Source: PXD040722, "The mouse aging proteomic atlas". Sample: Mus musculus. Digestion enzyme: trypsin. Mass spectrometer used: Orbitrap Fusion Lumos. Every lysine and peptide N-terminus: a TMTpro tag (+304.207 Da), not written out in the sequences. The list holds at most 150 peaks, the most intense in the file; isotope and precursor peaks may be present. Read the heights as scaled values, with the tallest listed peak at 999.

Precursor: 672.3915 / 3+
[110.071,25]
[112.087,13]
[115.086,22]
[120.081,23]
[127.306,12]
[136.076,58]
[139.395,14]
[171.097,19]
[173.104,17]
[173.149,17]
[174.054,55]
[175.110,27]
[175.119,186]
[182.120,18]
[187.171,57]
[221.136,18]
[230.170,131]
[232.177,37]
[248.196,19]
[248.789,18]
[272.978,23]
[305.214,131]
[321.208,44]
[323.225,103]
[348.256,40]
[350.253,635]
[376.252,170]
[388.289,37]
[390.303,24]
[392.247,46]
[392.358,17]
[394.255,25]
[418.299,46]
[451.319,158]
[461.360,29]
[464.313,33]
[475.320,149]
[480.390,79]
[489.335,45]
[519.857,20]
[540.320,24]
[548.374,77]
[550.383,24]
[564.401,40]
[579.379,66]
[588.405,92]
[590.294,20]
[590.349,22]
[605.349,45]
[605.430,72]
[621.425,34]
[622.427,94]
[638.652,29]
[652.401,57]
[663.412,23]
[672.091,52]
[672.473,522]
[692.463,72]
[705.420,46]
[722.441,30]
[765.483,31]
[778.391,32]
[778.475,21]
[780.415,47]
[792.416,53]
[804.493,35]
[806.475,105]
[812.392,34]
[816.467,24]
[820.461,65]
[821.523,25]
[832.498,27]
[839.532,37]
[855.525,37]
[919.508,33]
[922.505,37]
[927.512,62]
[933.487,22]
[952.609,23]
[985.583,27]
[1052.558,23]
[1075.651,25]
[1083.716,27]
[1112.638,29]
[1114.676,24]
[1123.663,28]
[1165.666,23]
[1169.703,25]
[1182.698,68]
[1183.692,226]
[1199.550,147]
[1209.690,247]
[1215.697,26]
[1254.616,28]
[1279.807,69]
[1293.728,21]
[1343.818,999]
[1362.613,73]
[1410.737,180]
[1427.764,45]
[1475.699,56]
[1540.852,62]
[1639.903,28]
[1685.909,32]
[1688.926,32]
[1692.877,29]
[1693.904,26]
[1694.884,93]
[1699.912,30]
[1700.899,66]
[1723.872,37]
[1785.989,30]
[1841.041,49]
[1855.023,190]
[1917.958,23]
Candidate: AVIW[+31.9898]PQYVKDR
P(correct): 90%
Bonds covered: 8 of 10
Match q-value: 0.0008
Protein: Growth hormone-inducible transmembrane protein (Ghitm, Q91VC9)
Protein positions: 114-124
Species: Mus musculus
Neutral mass: 2014.153 Da
What each peak is: 1209.690 (y7), 175.119 (y1), 1410.737 (y8-NH3), 376.252 (b1), 475.320 (b2), 305.214 (intact tag), 806.475 (b4), 588.405 (b3), 820.461 (y10(2+)), 1540.852 (y9), 136.076 (imm Y), 1841.041 (b10), 705.420 (y3-NH3), 1427.764 (y8), 605.349 (y7(2+)), 348.256 (a1), 804.493 (y4-NH3), 722.441 (y3), 1112.638 (y6), 1639.903 (y10), 821.523 (y4), 1293.728 (b8), 778.475 (a4), 112.087 (imm R-NH3)